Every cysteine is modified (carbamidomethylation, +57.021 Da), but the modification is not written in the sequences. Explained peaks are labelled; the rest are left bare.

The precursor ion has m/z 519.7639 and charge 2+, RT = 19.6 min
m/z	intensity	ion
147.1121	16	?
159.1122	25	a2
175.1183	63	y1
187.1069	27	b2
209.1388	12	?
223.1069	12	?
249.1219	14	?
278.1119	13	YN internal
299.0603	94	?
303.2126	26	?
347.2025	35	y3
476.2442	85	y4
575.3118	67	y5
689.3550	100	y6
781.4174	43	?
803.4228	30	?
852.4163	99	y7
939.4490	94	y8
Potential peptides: {"VSYNVEATR": "high"}
Mods: none; Elemental formula: C44H71N13O16; Calculated monoisotopic mass: 1037.5142 Da; Neutral mass: 1037.513 Da

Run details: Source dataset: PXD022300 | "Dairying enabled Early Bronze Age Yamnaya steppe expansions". Conditions of this sample: organism: Homo sapiens; material: dental calculus (ancient). Digestion was done with trypsin. Measurements were performed with Q Exactive HF as the instrument.